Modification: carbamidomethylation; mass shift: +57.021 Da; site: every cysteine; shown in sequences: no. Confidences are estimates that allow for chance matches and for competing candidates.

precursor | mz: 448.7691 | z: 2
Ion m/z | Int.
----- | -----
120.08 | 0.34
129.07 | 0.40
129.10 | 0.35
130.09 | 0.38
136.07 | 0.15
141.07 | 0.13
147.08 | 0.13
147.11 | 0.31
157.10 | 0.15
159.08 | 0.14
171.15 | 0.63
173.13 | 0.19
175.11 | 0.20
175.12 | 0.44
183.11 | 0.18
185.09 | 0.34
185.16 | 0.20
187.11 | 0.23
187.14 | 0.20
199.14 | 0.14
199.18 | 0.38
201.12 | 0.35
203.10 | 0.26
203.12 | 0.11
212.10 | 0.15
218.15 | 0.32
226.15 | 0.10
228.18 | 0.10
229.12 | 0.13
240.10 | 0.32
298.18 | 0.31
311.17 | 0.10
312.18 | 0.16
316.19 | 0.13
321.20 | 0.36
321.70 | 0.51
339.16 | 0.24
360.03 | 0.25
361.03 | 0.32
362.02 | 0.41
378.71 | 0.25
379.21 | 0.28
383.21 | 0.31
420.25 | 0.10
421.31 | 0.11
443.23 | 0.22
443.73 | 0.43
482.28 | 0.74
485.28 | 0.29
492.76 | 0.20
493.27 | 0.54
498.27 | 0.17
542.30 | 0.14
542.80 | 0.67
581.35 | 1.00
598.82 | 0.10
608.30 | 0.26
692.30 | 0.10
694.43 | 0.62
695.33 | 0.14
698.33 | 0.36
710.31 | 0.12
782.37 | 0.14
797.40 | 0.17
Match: TTIVVAHR
Confidence in the match: 0.99
Other possibilities: none close
Chemical formula: C39H69N13O11
Calculated mass: 895.5240 Da
Error: -0.3 ppm
Backbone bonds with an ion: 6 of 7
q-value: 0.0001
Observed mass: 895.524 Da
Labelled peaks:
175.12  y1
312.18  y2
383.21  y3
482.28  y4
581.35  y5
694.43  y6
203.10  b2
316.19  b3
185.09  b2-18
298.18  b3-18
175.11  a2

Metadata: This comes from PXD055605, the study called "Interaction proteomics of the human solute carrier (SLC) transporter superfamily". Source organism: Homo sapiens. Peptides were generated by digestion with trypsin. Peptides were fragmented with HCD and the spectra were recorded on Q Exactive.